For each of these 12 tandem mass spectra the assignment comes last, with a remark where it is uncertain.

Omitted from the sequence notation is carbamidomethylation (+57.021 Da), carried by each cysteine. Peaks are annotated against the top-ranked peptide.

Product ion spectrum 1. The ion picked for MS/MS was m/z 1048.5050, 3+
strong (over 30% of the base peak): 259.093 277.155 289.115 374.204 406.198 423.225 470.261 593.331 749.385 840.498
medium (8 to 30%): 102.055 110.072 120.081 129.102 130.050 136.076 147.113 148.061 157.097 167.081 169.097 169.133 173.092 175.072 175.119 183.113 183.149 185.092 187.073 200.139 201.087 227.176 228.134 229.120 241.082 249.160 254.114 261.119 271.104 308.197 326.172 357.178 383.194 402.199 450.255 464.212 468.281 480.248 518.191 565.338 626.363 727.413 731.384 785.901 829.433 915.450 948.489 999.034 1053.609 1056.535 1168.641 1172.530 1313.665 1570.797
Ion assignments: y1 +K 147.11, y4 +PPE 470.26, y5 +R 626.36, y6 +T 727.41, y7 +L 840.50, y9 +NV 1053.61, y10 +D 1168.64, y14 1570.80, y14²⁺ 785.90, y17²⁺ +PVE 948.49, b2 +SS 175.07, b3 +N 289.12, b4 +L 402.20, y1-H2O 129.10, b3-H2O 271.10, a3 261.12, a4 374.20, int(LPP) 308.20, int(PID) 326.17, int(PIDG) 383.19, int(PPID) 423.23, int(PPIDG) 480.25, int(PSSMD) 518.19, int(PPIDGI) 593.33, imm(E) 102.06
Rank 1: SSNLPPIDGISS[Phospho]PVEPSSMDNVLTRPPEK (confidence 70%) or SSNLPPIDGIS[Phospho]SPVEPSSMDNVLTRPPEK (confidence 20%)
Too few site-determining ions to place the modification firmly.

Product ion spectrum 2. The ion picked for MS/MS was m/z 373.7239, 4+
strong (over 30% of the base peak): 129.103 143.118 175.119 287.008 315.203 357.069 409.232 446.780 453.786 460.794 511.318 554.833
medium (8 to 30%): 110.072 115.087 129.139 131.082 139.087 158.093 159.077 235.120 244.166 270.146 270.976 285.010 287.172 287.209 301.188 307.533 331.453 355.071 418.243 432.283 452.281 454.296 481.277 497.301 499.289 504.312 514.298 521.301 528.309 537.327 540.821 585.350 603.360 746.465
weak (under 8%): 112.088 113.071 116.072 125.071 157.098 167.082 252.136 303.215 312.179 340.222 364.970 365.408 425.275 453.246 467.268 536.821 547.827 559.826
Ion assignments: y1 +R 175.12, y2 +H 312.18, y3 +P 409.23, y4 +K 537.33, y7²⁺ +GVK[Trimethyl] 432.28, y8²⁺ +G 460.79, y8³⁺ 307.53, y9²⁺ +T 511.32, y10²⁺ +S 554.83, y11²⁺ +P 603.36, b3 +KSA 287.17, y1-NH3 158.09, y8-NH3²⁺ 452.28, b3-NH3 270.15, b5-H2O 453.25, imm(H) 110.07, imm(R-NH3) 112.09
Rank 1: KSAPSTGGVK[Trimethyl]KPHR (confidence 85%)

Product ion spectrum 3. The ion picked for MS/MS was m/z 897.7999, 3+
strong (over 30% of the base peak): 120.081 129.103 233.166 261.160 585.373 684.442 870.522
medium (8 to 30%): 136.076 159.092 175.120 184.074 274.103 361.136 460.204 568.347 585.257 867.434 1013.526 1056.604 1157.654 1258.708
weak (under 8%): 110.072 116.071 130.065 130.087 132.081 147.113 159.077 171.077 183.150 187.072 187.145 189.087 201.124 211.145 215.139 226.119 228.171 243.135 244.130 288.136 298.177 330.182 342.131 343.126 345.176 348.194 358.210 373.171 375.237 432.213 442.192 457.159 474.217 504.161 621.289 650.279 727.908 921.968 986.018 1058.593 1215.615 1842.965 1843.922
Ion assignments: y1 +R 175.12, y3 +SL 375.24, y5 +PL 585.37, y6 +V 684.44, y7 +W 870.52, y8 +W 1056.60, y9 +T 1157.65, y10 +T 1258.71, y15 1842.97, y15²⁺ 921.97, y16²⁺ +K 986.02, y21²⁺ 1215.62, b2 +FL 261.16, b3 +S 348.19, b6 +TGD 621.29, y3-NH3 358.21, y5-NH3 568.35, b3-H2O 330.18, a2 233.17, int(TG) 159.08, int(ST-H2O) 171.08, int(PL-CO) 183.15, int(ST) 189.09, int(LS) 201.12, int(PL) 211.15, int(VK) 228.17, int(DK) 244.13, int(TGD) 274.10, int(TW) 288.14, int(PLS) 298.18, int(PED) 342.13, int(DKT) 345.18, int(STGD) 361.14, int(TGDV) 373.17, int(PEDD) 457.16, int(DDKT) 460.20, int(TWW) 474.22, int(PEDDK) 585.26, imm(F) 120.08, imm(W) 159.09
Rank 1: FLSTGDVKPEDDKTTWWVPLSLR as its M+1 isotope (confidence 99%)

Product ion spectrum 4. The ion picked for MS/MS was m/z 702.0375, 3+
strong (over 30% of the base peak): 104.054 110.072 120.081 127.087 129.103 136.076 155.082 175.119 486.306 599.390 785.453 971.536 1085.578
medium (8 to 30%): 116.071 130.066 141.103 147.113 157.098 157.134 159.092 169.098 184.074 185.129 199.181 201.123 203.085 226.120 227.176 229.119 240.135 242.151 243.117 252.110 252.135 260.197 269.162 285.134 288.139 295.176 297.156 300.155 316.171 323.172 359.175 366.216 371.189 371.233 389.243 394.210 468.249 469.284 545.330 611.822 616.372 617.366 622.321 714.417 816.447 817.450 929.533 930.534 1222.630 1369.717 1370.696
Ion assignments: y1 +R 175.12, y4 +PIT 486.31, y5 +L 599.39, y6 +D 714.42, y7 +A 785.45, y8 +W 971.54, y9 +N 1085.58, y10 +H 1222.63, y10²⁺ 611.82, y11 +F 1369.72, b2 +PG 155.08, b3 +P 252.14, b4 +A 323.17, b5 +A 394.21, b7 +LD 622.32, a2 127.09, a4 295.18, a5 366.22, int(PA-CO) 141.10, int(AL-CO) 157.13, int(PA) 169.10, int(AL) 185.13, int(LD-CO) 201.12, int(GPA) 226.12, int(LD) 229.12, int(PAA) 240.14, int(HN) 252.11, int(FH) 285.13, int(GPAA) 297.16, int(ALD) 300.16, int(PAALD) 468.25, imm(H) 110.07, imm(F) 120.08, imm(W) 159.09
Rank 1: PGPAALDIFHNWADLPITR (confidence 99%)

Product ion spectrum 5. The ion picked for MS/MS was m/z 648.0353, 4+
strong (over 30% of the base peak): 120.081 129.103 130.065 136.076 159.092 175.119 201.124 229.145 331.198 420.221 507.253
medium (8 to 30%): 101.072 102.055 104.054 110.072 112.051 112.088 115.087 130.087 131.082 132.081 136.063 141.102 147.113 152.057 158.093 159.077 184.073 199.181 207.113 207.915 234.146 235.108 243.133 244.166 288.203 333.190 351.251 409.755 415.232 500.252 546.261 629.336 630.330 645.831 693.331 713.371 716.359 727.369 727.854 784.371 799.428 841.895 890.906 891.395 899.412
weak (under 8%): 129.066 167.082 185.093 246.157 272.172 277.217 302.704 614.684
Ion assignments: y1 +R 175.12, y2 +A 246.16, y3 +S 333.19, y4 +S 420.22, y5 +S 507.25, y6 +W 693.33, b4 500.25, y1-NH3 158.09, b12-H3PO4²⁺ 645.83, b13-H3PO4²⁺ 727.37, b15-H3PO4²⁺ 841.90, b16-H3PO4²⁺ 899.41, a2 201.12, int(SA-CO) 131.08, int(SA) 159.08, int(PS-H2O) 167.08, int(PS) 185.09, imm(R-NH3) 112.09, imm(Y) 136.08, imm(W) 159.09
Rank 1: DLDRPPSRGS[Phospho]INYNDDWSSSAR as its M+1 isotope (confidence 55%) or DLDRPPS[Phospho]RGSINYNDDWSSSAR as its M+1 isotope (confidence 40%)
Too few site-determining ions to place the modification firmly.

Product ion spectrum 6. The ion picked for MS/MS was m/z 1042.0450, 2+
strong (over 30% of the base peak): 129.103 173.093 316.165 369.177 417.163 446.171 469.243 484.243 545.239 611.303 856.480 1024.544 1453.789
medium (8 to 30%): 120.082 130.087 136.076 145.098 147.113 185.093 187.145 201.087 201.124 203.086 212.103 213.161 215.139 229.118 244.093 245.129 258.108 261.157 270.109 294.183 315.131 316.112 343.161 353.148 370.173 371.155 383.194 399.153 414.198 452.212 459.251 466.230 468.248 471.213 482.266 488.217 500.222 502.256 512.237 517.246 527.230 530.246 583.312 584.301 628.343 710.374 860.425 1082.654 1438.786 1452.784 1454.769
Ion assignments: y1 +K 147.11, y8 856.48, y14 1438.79, b3 +GGE 244.09, b4 +A 315.13, b5 +M 446.17, b6 +V 545.24, y1-H2O 129.10, y1-NH3 130.09, b6-H2O 527.23, a6 517.25, int(GEA) 258.11, int(PGD) 270.11, int(VPGD) 369.18, int(PSGE) 371.16, int(PGDL) 383.19, int(PSGEI) 484.24, int(PSGEIV) 583.31, int(PGDLVE) 611.30
Rank 1: GGEAMVVPSGEIVPGDLVEVK as its M+1 isotope (confidence 90%)

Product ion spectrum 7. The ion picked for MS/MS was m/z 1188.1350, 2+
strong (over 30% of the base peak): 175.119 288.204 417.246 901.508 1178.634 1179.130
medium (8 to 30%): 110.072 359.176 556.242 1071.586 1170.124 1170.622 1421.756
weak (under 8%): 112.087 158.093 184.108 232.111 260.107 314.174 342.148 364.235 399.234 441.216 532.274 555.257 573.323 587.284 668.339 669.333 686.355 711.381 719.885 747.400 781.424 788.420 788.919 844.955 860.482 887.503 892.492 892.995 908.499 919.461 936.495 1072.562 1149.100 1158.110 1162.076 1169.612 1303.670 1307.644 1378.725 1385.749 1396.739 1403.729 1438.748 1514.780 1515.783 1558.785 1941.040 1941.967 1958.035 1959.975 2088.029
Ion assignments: y1 +R 175.12, y2 +L 288.20, y3 +E 417.25, y4 +D 532.27, y6 +SK 747.40, y7 +I 860.48, y9 +PN 1071.59, y12²⁺ +PNR 719.89, y13²⁺ +H 788.42, y14²⁺ +L 844.96, y15²⁺ +I 901.51, b2 +QM 260.11, b3 +V 359.18, b6 +VDI 686.36, b8 +LH 936.50, b13 1514.78, b17 1958.04, y1-NH3 158.09, y3-H2O 399.23, y12-NH3 1421.76, y12-NH3²⁺ 711.38, y13-NH3 1558.79, y15-H2O²⁺ 892.49, y15-NH3²⁺ 893.00, b3-NH3 342.15, b4-NH3 441.22, b5-H2O 555.26, b5-NH3 556.24, b6-H2O 668.34, b6-NH3 669.33, b7-H2O 781.42, b8-NH3 919.46, a2 232.11, a8 908.50, precursor-H2O²⁺ 1178.63, precursor-NH3²⁺ 1179.13, int(VVD) 314.17, int(ILH) 364.24, imm(H) 110.07, imm(R-NH3) 112.09, y13²⁺ isotope 788.92, b13 isotope 1515.78
Rank 1: QMVVDILHPNRPNISKDELR as its M+1 isotope (confidence 99%)

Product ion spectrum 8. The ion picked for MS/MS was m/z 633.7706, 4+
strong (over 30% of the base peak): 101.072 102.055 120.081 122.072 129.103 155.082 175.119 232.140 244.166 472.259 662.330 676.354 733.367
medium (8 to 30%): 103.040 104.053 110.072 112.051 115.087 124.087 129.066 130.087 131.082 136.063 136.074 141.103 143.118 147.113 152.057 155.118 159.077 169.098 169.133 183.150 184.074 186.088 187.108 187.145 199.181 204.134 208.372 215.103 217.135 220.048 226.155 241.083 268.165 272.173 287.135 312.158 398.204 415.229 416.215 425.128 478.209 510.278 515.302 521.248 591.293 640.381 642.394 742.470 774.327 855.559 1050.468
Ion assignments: y1 +K 147.11, y2 +G 204.13, y4 +PN[Deamidated] 416.22, b5 515.30, y1-H2O 129.10, y1-NH3 130.09, y2-NH3 187.11, y4-H2O 398.20, imm(Q) 101.07, imm(E) 102.06, imm(M) 104.05
Rank 1: KLMAAT[Phospho]QEESDEEMEDAKPN[Deamidated]GK (confidence 25%) or KLMAAT[Phospho]QEESDEEMEDAKPNGK as its M+1 isotope (confidence 15%) or KLMAATQEES[Phospho]DEEMEDAKPNGK as its M+1 isotope (confidence 15%)

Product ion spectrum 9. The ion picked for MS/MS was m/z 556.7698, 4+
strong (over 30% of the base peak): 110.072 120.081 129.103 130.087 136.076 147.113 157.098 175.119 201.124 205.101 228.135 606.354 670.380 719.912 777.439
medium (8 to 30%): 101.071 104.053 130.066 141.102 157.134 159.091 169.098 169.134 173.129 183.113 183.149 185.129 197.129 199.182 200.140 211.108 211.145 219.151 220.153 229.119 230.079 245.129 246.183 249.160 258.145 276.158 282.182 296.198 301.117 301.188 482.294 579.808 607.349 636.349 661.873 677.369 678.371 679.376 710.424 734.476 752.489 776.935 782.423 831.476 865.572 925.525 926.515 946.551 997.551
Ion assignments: y1 +K 147.11, y2 +E 276.16, y1-H2O 129.10, y1-NH3 130.09, y2-H2O 258.15, y2-NH3²⁺ 130.07, a2 205.10, imm(M) 104.05, imm(H) 110.07, imm(Y) 136.08, imm(W) 159.09
Rank 1: TMDIYPRPSHADWTYLEK as its M+1 isotope (confidence 50%) or APTSTEGTSLQEMEKSLSAEK (confidence 10%)
Different peptides fit this precursor.

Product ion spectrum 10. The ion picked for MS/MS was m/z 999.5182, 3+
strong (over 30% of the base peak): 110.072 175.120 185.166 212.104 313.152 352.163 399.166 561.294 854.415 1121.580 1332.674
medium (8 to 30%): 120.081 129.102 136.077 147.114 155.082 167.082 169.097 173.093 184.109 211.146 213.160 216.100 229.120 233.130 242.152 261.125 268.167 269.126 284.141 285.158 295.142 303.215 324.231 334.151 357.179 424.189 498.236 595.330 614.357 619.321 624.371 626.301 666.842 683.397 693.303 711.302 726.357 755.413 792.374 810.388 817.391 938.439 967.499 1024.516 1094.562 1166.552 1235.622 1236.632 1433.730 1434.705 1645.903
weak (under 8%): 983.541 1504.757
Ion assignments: y1 +R 175.12, y2 +K 303.22, y4 +YE 595.33, y5 +M 726.36, y6 +Q 854.42, y7 +I 967.50, y8 +G 1024.52, y9 +P 1121.58, y9²⁺ 561.29, y10 +N 1235.62, y11 +P 1332.67, y11²⁺ 666.84, y12 +T 1433.73, y13 +A 1504.76, y19²⁺ 1094.56, b2 +VL 213.16, a2 185.17, int(PGI) 268.17, int(NPG) 269.13, int(PNT-H2O) 295.14, int(PNT) 313.15, int(QLD) 357.18, int(PWD) 399.17, int(PWDV) 498.24, imm(Y) 136.08, y10 isotope 1236.63
Rank 1: VLPNTPWDVQLDLATPNPGIQMYEKR as its M+1 isotope (confidence 90%) or VLPN[Deamidated]TPWDVQLDLATPNPGIQMYEKR (confidence 5%)
Either deamidation, or the instrument picked a heavier isotope.

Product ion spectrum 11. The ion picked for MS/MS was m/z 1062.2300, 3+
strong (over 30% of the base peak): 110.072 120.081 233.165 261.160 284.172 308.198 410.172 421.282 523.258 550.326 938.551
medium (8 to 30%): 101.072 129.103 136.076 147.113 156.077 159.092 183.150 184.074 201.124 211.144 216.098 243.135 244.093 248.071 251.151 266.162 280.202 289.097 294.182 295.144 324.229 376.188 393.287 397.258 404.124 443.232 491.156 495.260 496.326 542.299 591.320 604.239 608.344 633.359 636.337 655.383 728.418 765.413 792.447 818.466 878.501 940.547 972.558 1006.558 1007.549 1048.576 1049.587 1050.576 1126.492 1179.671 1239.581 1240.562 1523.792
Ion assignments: y1 +K 147.11, y2 +H 284.17, y3 +L 397.26, y4 +V 496.33, y6 +TM 728.42, y8 +PI 938.55, y17²⁺ 972.56, b2 +IF 261.16, b4 +FD 523.26, b5 +L 636.34, b9 1126.49, b10 +L 1239.58, y1-H2O 129.10, y2-H2O 266.16, y9-NH3 1049.59, a2 233.17, a4 495.26, a5 608.34, int(LP-CO) 183.15, int(LS) 201.12, int(LP) 211.14, int(TN) 216.10, int(IE) 243.14, int(QD) 244.09, int(SC) 248.07, int(LH) 251.15, int(CQ) 289.10, int(FF) 295.14, int(LPP) 308.20, int(PII) 324.23, int(FDL) 376.19, int(CQD) 404.12, int(FFD) 410.17, int(LPPI) 421.28, int(PITM) 443.23, int(SCQD) 491.16, int(PITMV) 542.30, int(PPIIE) 550.33, int(PITMVL) 655.38, imm(Q) 101.07, imm(H) 110.07, imm(F) 120.08
Rank 1: IFFDLSCQDLPPIIETNLQPITMVLHK as its M+2 isotope (confidence 90%)

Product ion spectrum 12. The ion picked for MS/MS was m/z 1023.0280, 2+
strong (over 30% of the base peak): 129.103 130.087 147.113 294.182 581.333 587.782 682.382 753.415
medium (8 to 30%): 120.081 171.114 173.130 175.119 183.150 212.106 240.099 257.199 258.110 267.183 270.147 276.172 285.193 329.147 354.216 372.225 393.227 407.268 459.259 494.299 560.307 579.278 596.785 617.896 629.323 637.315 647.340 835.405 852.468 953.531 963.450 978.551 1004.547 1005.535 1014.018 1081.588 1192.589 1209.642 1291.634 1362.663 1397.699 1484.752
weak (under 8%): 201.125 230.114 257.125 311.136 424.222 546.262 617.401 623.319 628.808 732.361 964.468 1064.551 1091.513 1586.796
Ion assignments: y1 +K 147.11, y2 +F 294.18, y3 +L 407.27, y4 +S 494.30, y5 +S 581.33, y6 +T 682.38, y7 +A 753.42, y8 +V 852.47, y9 +T 953.53, y10 +Q 1081.59, y11 +Q 1209.64, y13 +GM 1397.70, y14 +S 1484.75, b3 +KGV 285.19, b4 +S 372.23, b5 +S 459.26, b6 +T 560.31, b7 +S 647.34, b9 +GM 835.41, b10 +Q 963.45, b11 +Q 1091.51, b11²⁺ 546.26, b12²⁺ +T 596.79, b13 +V 1291.63, b14 +A 1362.66, b15²⁺ +T 732.36, y1-H2O 129.10, y1-NH3 130.09, y2-H2O 276.17, y10-NH3 1064.55, b3-H2O 267.18, b4-H2O 354.22, b7-H2O 629.32, b12-H2O²⁺ 587.78, b13-H2O²⁺ 637.32, a3 257.20, precursor-NH3²⁺ 1014.02, int(VA) 171.11, int(TV-CO) 173.13, int(TV) 201.13, int(QT) 230.11, int(QQ) 257.13, imm(F) 120.08
Rank 1: KGVSSTSGMQQTVATSSLFK as its M+1 isotope (confidence 99%)

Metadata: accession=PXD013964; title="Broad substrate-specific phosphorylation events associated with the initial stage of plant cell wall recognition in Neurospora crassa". Sample organism: Neurospora crassa. Proteolysis: trypsin. The mass spectrometer used for acquisition was Q Exactive.